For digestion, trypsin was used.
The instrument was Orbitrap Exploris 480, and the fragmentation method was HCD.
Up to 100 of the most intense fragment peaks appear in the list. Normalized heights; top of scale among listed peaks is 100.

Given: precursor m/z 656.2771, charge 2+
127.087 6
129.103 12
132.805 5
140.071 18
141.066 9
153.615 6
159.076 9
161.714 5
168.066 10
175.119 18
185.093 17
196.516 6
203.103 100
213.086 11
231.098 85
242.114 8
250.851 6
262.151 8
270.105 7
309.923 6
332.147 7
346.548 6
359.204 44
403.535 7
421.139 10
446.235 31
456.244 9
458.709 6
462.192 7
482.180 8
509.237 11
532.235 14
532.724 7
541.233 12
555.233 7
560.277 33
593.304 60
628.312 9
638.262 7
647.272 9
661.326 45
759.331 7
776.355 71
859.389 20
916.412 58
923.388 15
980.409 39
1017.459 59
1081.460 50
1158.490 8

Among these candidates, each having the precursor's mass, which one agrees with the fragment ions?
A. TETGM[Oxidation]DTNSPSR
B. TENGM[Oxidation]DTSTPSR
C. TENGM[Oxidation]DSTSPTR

Candidate A.

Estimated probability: 99%
Peaks accounted for: y1+ +R = 175.119 | y2+ +S = 262.151 | y3+ +P = 359.204 | y4+ +S = 446.235 | y5+ +N = 560.277 | y6+ +T = 661.326 | y7+ +D = 776.355 | y8+ +M[Oxidation] = 923.388 | y8++ = 462.192 | y9+ +G = 980.409 | y10+ +T = 1081.460 | y10++ = 541.233 | b2+ +TE = 231.098 | b3+ +T = 332.147 | y7-NH3+ = 759.331 | y8-CH4SO+ = 859.389 | y9-CH4SO+ = 916.412 | y10-CH4SO+ = 1017.459 | y10-CH4SO++ = 509.237 | y10-H2O++ = 532.235 | y10-NH3++ = 532.724 | b2-H2O+ = 213.086 | a2+ = 203.103 | prec-H2O++ = 647.272 | int. TG-H2O = 141.066 | int. TG = 159.076 | int. SP = 185.093 | int. TGM[Oxidation]D = 421.139